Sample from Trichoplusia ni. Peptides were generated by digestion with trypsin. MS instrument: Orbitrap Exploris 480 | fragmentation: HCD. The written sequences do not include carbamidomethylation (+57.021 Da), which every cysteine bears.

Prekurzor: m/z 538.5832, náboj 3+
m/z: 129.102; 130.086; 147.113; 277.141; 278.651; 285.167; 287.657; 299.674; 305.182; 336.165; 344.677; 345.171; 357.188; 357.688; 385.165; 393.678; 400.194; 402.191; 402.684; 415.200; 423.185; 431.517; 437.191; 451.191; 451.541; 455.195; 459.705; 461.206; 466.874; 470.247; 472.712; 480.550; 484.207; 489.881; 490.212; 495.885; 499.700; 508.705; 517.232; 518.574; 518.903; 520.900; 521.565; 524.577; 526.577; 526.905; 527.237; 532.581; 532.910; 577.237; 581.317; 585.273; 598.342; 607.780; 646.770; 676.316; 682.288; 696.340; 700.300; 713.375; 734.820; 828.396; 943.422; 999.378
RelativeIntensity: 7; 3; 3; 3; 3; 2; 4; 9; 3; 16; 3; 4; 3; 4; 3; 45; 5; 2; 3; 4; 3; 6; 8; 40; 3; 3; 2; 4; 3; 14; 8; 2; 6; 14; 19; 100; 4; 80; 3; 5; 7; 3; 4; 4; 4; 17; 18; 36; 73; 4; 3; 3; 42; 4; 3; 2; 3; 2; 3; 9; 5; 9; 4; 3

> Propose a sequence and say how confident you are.
GARDRDDDDHRASK
Estimated probability: 99%

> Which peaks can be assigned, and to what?
- y1 +K, 147.113
- y3 +AS, 305.182
- y5 +HR, 598.342
- y5²⁺, 299.674
- y6 +D, 713.375
- y6²⁺, 357.188
- y7 +D, 828.396
- y8 +D, 943.422
- y10²⁺ +RD, 607.780
- b3 +GAR, 285.167
- b4 +D, 400.194
- b5²⁺ +R, 278.651
- b6²⁺ +D, 336.165
- b7²⁺ +D, 393.678
- b8²⁺ +D, 451.191
- b9²⁺ +D, 508.705
- b10²⁺ +H, 577.237
- y1-H2O, 129.102
- y1-NH3, 130.086
- y5-NH3, 581.317
- y6-NH3, 696.340
- b7-NH3²⁺, 385.165
- b9-NH3, 999.378
- b9-H2O²⁺, 499.700
- b11-NH3²⁺, 646.770
- b12-NH3²⁺, 682.288
- prec-H2O³⁺, 532.581
- prec-NH3³⁺, 532.910

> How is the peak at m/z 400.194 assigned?
That's b4 at m/z 400.194, in other words the first 4 residues (GARD), charge 1+.

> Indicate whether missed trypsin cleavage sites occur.
Uncut after R3, R5 and R11; total 3.

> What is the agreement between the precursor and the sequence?
Theoretical m/z = 538.5840, thus error = -1.5 ppm.

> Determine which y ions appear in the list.
y1, y3, y5, y6, y7, y8 and y10.